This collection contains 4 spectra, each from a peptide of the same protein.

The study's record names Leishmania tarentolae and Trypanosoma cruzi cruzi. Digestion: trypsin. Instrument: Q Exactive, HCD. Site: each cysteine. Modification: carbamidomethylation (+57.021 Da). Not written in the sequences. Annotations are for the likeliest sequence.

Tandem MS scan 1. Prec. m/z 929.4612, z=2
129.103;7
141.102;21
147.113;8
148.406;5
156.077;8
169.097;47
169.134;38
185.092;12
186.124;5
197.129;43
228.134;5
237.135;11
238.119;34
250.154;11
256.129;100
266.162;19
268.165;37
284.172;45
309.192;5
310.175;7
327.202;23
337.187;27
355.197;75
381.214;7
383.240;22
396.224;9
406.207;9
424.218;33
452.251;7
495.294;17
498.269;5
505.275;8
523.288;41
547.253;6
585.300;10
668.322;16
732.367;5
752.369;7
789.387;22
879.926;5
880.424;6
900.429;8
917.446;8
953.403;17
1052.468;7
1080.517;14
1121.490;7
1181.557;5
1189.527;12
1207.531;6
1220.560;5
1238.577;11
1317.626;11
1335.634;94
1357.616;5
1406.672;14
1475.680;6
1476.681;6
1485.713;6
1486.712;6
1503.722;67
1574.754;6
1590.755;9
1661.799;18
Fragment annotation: y(1) at 147.113, y(2) at 284.172, y(3) at 383.240, y(4) at 498.269, y(5) at 585.300, y(6) at 732.367, y(7) at 789.387, y(8) at 917.446, y(9) at 1080.517, y(10) at 1181.557, y(11) at 1238.577, y(12) at 1335.634, y(12)^2 at 668.322, y(13) at 1406.672, y(14) at 1503.722, y(14)^2 at 752.369, y(15) at 1590.755, y(16) at 1661.799, y(17)^2 at 879.926, b(2) at 197.129, b(3) at 268.165, b(4) at 355.197, b(5) at 452.251, b(6) at 523.288, b(15) at 1475.680, b(16) at 1574.754, y(1)-H2O at 129.103, y(2)-H2O at 266.162, y(8)-NH3 at 900.429, y(11)-H2O at 1220.560, y(12)-H2O at 1317.626, y(14)-H2O at 1485.713, b(3)-H2O at 250.154, b(4)-H2O at 337.187, b(6)-H2O at 505.275, a(2) at 169.134, a(4) at 327.202, a(6) at 495.294, internal PA-CO at 141.102, internal PA at 169.097, internal SP at 185.092, internal VH at 237.135, internal PAS-H2O at 238.119, internal PAS at 256.129, internal PASPA at 424.218, internal PGTYQ at 547.253, y(17)^2 M+1 at 880.424, b(15) M+1 at 1476.681, y(14)-H2O M+1 at 1486.712
Top hit: VPASPAPGTYQGFSDVHK
Certainty: almost certain, 99%

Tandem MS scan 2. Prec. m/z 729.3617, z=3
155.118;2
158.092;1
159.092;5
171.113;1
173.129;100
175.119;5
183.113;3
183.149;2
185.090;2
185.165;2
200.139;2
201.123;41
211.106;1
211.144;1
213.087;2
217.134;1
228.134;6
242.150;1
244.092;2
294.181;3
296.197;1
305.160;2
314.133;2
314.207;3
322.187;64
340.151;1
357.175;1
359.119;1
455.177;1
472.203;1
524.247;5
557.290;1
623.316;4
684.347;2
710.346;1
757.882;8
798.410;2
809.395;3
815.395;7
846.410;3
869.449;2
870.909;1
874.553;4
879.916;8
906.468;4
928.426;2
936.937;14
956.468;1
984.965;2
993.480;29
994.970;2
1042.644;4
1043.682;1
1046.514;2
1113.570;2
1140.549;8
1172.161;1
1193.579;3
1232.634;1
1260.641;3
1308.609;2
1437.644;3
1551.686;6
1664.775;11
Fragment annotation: y(1) at 175.119, y(2) at 322.187, y(4) at 524.247, y(5) at 623.316, y(6) at 809.395, y(7) at 956.468, y(9) at 1140.549, y(11)^2 at 684.347, y(12)^2 at 757.882, y(13)^2 at 815.395, y(14)^2 at 879.916, y(15)^2 at 936.937, y(16)^2 at 993.480, b(2) at 201.123, b(3) at 314.207, b(5) at 557.290, y(1)-NH3 at 158.092, y(2)-NH3 at 305.160, y(14)-H2O^2 at 870.909, y(15)-NH3^2 at 928.426, y(16)-NH3^2 at 984.965, b(2)-H2O at 183.113, b(3)-H2O at 296.197, a(2) at 173.129, internal LN-CO at 200.139, internal LN at 228.134, internal NE at 244.092, internal LNE at 357.175, internal NED at 359.119, internal LNED at 472.203, Imm-W at 159.092
Top hit: TVLNEDFARPSFWVSDFR
Certainty: almost certain, 99%

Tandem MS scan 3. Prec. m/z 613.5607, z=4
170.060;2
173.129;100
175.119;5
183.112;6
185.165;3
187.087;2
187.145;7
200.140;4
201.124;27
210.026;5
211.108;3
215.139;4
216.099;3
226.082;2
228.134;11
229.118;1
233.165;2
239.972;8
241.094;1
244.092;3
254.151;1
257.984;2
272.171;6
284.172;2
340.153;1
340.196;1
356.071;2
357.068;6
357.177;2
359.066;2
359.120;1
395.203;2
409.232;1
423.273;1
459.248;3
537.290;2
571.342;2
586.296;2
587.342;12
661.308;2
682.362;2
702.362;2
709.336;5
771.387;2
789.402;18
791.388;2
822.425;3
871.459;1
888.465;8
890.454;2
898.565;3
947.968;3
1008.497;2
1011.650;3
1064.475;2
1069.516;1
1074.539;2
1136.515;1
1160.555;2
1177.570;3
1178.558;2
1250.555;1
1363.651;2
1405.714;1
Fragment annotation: y(2) at 284.172, y(4) at 587.342, y(5) at 702.362, y(6) at 789.402, y(6)^2 at 395.203, y(7) at 888.465, y(8) at 1074.539, y(11) at 1405.714, y(14)^2 at 890.454, y(15)^2 at 947.968, y(17)^2 at 1069.516, b(2) at 201.124, y(6)-H2O at 771.387, b(2)-H2O at 183.112, a(2) at 173.129, internal LN-CO at 200.140, internal NE-CO at 216.099, internal NE-H2O at 226.082, internal LN at 228.134, internal NE at 244.092, internal LNE at 357.177, internal NED at 359.120
Top hit: TVLNEDFARPSFWVSDFRHK
Certainty: almost certain, 99%

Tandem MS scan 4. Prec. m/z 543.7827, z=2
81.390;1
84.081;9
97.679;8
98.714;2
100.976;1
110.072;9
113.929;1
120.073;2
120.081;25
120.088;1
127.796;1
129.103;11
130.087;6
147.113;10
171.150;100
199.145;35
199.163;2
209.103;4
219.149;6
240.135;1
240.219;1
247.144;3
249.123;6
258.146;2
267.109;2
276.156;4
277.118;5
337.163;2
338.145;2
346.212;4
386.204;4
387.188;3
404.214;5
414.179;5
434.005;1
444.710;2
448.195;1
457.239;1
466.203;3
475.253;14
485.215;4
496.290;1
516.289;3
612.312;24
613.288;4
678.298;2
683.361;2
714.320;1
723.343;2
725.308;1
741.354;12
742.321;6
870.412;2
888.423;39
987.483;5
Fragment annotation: y(1) at 147.113, y(2) at 276.156, y(3) at 404.214, y(6) at 741.354, y(7) at 888.423, y(7)^2 at 444.710, y(8) at 987.483, b(2) at 199.145, b(3) at 346.212, b(4) at 475.253, b(5) at 612.312, b(6) at 683.361, y(1)-H2O at 129.103, y(1)-NH3 at 130.087, y(2)-H2O at 258.146, y(3)-H2O at 386.204, y(3)-NH3 at 387.188, y(6)-H2O at 723.343, y(7)-H2O at 870.412, b(4)-H2O at 457.239, a(2) at 171.150, internal HA at 209.103, internal VF-CO at 219.149, internal VF at 247.144, internal FE-CO at 249.123, internal EH at 267.109, internal FE at 277.118, internal HAQ at 337.163, internal EHA at 338.145, internal FEH at 414.179, internal EHAQ at 466.203, internal FEHA at 485.215, Imm-K-NH3 at 84.081, Imm-H at 110.072, Imm-F at 120.081
Top hit: VVFEHAQEK
Certainty: almost certain, 99%

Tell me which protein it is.
Uncharacterized protein (LtaPh_2807600, A0A640KKH6, Leishmania tarentolae).

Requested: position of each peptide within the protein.
TVLNEDFARPSFWVSDFR (44-61), TVLNEDFARPSFWVSDFRHK (44-63), VPASPAPGTYQGFSDVHK (76-93), VVFEHAQEK (117-125).

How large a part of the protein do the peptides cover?
The covered part amounts to 47 of 185 residues (25%).